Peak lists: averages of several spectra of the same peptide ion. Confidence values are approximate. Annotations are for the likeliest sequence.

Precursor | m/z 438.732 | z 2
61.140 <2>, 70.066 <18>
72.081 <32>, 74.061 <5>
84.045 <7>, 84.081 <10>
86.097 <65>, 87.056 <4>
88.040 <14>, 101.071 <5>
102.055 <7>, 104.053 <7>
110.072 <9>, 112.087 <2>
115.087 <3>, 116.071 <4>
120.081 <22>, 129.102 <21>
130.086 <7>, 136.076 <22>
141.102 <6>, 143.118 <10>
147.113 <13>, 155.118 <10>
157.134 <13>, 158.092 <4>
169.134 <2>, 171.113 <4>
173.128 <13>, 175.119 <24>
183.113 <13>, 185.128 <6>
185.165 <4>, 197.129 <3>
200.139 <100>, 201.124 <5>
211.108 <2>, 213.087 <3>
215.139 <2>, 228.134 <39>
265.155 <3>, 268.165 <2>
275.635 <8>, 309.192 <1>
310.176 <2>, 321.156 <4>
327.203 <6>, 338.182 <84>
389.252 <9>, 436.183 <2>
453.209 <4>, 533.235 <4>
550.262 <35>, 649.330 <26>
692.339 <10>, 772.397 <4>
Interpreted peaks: imm P 70.07, imm V 72.08, imm L/I 86.10, a1 87.06, imm D 88.04, imm R-NH3 112.09, imm Y 136.08, y1-NH3 158.09, int VP-CO 169.13, y1 175.12, int VP 197.13, a2 200.14, b2-NH3 211.11, int PD 213.09, b2 228.13, y4^2 275.64, b3-H2O 309.19, b3-NH3 310.18, y2-NH3 321.16, b3 327.20, y2 338.18, y3-NH3 436.18, y3 453.21, y4-NH3 533.24, y4 550.26, y5 649.33
Likeliest peptide: NIVPDYR - firm
Formula: C39H61N11O12
Backbone bonds with an ion: 5 of 6
Protein match: Putative sulfur carrier protein YedF (yedF, P0AA31)

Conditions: Sample origin: Escherichia coli. Peptides were fragmented with HCD.